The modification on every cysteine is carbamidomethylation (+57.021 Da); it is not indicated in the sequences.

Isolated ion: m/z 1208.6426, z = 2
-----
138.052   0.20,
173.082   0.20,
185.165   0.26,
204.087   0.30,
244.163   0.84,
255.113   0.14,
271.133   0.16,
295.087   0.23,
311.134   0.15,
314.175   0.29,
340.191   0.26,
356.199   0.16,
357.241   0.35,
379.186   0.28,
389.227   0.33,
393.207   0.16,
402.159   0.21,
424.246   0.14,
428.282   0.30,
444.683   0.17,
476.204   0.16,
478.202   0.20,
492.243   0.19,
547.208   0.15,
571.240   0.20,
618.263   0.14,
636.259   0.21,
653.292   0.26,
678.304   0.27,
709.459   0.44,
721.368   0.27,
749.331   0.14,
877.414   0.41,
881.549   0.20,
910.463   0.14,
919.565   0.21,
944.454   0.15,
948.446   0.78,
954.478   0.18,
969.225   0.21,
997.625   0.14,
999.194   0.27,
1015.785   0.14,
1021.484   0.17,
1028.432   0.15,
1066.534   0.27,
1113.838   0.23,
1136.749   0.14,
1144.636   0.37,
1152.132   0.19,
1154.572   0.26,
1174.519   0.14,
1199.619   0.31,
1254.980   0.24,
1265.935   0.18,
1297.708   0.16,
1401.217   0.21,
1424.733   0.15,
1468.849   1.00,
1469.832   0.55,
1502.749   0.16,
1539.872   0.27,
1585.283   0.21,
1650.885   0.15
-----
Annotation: y2 +PK (244.163), y4 +AI (428.282), y7 +PAL (709.459), y9 +TA (881.549), y14 (1468.849), y15 +A (1539.872), b5 (492.243), b7 +DA (678.304), b9 +AQ (877.414), b10 +A (948.446), b12 +PE (1174.519), y16-NH3 (1650.885), prec-H2O^2+ (1199.619)
Peptide call: ISGYADAAQAPELFTTAPALAIPK
How sure: very likely, 90%
Mods: none
Precursor mass error: +0.9 ppm
Explained intensity: 33%
Cleavages seen: 9 of 23
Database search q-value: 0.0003
Observed mass: 2415.271 Da
Order not shown by the fragments: I1-A5, D6-A7, A8-Q9, P11-E12, L13-T15, T16-A17, P18-L20, A21-I22, P23-K24

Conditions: The biological material was derived from Morus alba. The sample: material: suspension culture cells; extract: total protein, phenol extraction, tryptic digest; treatment: control (unelicited); time: 72 h. Proteolysis: trypsin. MS instrument: 6550 iFunnel Q-TOF LC/MS | fragmentation: CID.